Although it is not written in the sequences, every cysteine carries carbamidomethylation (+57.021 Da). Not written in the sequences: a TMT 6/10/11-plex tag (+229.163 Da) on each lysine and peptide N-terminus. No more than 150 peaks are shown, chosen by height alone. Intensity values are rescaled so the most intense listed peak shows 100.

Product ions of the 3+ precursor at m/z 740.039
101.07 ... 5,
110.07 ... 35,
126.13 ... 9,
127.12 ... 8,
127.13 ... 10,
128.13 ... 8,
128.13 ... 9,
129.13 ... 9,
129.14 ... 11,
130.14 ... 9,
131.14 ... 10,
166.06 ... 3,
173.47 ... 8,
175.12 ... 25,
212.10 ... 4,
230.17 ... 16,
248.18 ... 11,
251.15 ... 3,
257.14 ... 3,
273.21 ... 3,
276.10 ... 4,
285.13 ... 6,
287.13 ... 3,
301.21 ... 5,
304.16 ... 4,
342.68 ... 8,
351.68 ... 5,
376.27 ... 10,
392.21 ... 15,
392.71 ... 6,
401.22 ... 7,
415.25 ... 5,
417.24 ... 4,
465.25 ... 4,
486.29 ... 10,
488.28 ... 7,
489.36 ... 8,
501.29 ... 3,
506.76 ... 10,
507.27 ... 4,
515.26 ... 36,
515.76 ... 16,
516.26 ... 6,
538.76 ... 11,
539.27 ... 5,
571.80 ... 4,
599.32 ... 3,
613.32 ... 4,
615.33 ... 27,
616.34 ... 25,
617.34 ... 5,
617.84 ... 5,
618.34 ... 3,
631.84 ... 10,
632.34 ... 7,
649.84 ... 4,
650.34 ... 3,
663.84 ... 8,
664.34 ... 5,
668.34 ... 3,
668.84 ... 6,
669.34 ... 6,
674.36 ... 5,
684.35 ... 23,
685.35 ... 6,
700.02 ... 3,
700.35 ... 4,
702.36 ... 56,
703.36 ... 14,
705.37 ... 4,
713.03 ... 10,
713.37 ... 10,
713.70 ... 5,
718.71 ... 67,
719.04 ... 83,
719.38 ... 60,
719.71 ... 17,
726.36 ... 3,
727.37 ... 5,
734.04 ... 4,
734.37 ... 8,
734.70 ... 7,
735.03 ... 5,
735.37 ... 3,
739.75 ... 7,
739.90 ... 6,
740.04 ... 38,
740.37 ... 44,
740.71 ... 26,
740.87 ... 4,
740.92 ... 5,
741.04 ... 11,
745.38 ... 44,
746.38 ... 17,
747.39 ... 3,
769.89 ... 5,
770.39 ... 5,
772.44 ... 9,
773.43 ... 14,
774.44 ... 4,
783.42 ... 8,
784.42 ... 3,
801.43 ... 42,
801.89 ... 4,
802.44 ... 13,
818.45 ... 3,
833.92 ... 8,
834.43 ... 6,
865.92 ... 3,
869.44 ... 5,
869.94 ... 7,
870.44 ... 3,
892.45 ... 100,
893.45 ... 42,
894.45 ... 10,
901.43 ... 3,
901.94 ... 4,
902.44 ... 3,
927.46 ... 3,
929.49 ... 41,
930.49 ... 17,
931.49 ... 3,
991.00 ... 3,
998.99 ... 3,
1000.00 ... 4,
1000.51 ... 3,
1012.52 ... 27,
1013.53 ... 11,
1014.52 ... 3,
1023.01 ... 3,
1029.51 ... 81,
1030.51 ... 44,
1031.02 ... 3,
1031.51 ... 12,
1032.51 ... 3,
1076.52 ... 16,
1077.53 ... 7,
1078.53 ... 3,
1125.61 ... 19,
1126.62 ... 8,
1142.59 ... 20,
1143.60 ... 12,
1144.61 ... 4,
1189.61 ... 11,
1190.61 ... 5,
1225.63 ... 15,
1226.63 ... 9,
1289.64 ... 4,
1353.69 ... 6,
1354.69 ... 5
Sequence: ANAESVQM[+15.9949]IHFEQAIER [99%]
Modified residues: oxidation on M8 | Formula: C92[13C]4H153N26[15N]O31S | Calculated monoisotopic mass: 2217.1051 Da | Share of listed intensity explained: 81% | Cleavages seen: 16 of 16 | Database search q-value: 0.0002 | Measured neutral mass: 2217.095 Da | Stretches of unproven order: none
Peak identities: 101.07 -> imm Q, 110.07 -> imm H, 126.13 -> tag reporter, 127.12 -> tag reporter, 127.13 -> tag reporter, 128.13 -> tag reporter, 128.13 -> tag reporter, 129.13 -> tag reporter, 129.14 -> tag reporter, 130.14 -> tag reporter, 131.14 -> tag reporter, 175.12 -> y1, 230.17 -> intact tag, 251.15 -> int(IH), 257.14 -> int(HF-CO), 273.21 -> a1, 276.10 -> int(QM[+15.9949]), 285.13 -> int(HF), 287.13 -> y2-NH3, 301.21 -> b1, 304.16 -> y2, 415.25 -> b2, 417.24 -> y3, 486.29 -> b3, 488.28 -> y4, 515.26 -> y8^2, 515.76 -> y8^2 iso1, 516.26 -> y8^2 iso2, 571.80 -> y9^2, 599.32 -> y5-NH3, 615.33 -> b4, 663.84 -> b10^2, 664.34 -> b10^2 iso1, 674.36 -> a5, 684.35 -> b5-H2O, 685.35 -> b5-H2O iso1, 702.36 -> b5, 703.36 -> b5 iso1, 718.71 -> precursor-CH4SO^3, 719.04 -> precursor-CH4SO^3 iso1, 719.38 -> precursor-CH4SO^3 iso2, 719.71 -> precursor-CH4SO^3 iso3, 727.37 -> y6-H2O, 734.04 -> precursor-H2O^3, 734.37 -> precursor-NH3^3, 734.70 -> precursor-NH3^3 iso1, 740.04 -> precursor^3, 740.37 -> precursor^3 iso1, 740.71 -> precursor^3 iso2, 741.04 -> precursor^3 iso3, 745.38 -> y6, 746.38 -> y6 iso1, 747.39 -> y6 iso2, 773.43 -> a6, 774.44 -> a6 iso1, 783.42 -> b6-H2O, 784.42 -> b6-H2O iso1, 801.43 -> b6, 801.89 -> b12^2, 802.44 -> b6 iso1, 865.92 -> b13^2, 892.45 -> y7, 893.45 -> y7 iso1, 894.45 -> y7 iso2, 901.43 -> b14^2, 901.94 -> b14^2 iso1, 902.44 -> b14^2 iso2, 929.49 -> b7, 930.49 -> b7 iso1, 931.49 -> b7 iso2, 1012.52 -> b8-CH4SO, 1013.53 -> b8-CH4SO iso1, 1029.51 -> y8, 1030.51 -> y8 iso1, 1031.51 -> y8 iso2, 1076.52 -> b8, 1077.53 -> b8 iso1, 1078.53 -> b8 iso2, 1125.61 -> b9-CH4SO, 1126.62 -> b9-CH4SO iso1, 1142.59 -> y9, 1143.60 -> y9 iso1, 1144.61 -> y9 iso2, 1189.61 -> b9, 1190.61 -> b9 iso1, 1225.63 -> y10-CH4SO, 1226.63 -> y10-CH4SO iso1, 1289.64 -> y10, 1353.69 -> y11-CH4SO, 1354.69 -> y11-CH4SO iso1

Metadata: Sample from Thermochaetoides thermophila. Conditions of this sample: strain: CGMCC 3.17990; material: mycelium; medium: CCM medium; time: 3 days growth; temperature: 30, 50 and 55 °C mixed in one TMT set; fraction: 10. Cleaved with trypsin. The spectra come from Q Exactive Plus, and fragmentation was by HCD.